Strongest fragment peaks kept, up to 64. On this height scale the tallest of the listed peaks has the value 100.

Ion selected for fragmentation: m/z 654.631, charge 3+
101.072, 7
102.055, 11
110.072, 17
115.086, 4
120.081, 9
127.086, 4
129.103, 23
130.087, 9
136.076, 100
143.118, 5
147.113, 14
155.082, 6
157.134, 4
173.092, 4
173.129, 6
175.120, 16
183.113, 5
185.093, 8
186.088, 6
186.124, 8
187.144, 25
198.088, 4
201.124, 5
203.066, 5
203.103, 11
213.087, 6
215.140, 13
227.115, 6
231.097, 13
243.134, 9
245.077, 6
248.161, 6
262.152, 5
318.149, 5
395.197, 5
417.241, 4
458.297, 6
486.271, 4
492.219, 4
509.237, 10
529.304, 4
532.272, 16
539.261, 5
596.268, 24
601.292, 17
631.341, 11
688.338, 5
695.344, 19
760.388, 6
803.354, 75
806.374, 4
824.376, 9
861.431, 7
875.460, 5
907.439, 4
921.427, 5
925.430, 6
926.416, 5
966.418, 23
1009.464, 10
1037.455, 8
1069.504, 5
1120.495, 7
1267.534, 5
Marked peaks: 147.113: y1; 248.161: y2; 395.197: y3; 509.237: y4; 596.268: y5; 695.344: y6; 824.376: y7; 925.430: y8; 486.271: b4; 601.292: b5; 688.338: b6; 803.354: b7; 966.418: b8; 1037.455: b9; 1267.534: b11; 129.103: y1-18; 130.087: y1-17; 492.219: y4-17; 532.272: y5-64; 631.341: y6-64; 760.388: y7-64; 806.374: y7-18; 861.431: y8-64; 227.115: b2-17; 1120.495: b10-18; 1009.464: a9; 155.082: int. AT-18; 173.092: int. AT; 203.066: int. DS; 203.103: int. TE-28; 213.087: int. TE-18; 215.140: int. IE-28; 231.097: int. TE; 243.134: int. IE; 245.077: int. ED; 102.055: immonium E; 136.076: immonium Y
Peptide call: SRIEDSDYATEVSNM(ox)TK (0.99)
Modified residues: oxidation on M15
Protein match: Flagellin (flaA, Q06064)
Location: 348-364

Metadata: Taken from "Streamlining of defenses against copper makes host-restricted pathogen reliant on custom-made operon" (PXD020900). Taxon: Bordetella bronchiseptica. Experimental condition: material: cells; medium: Stainer-Scholte medium. Proteolytic enzyme: trypsin. The mass spectrometer used for acquisition was Q Exactive.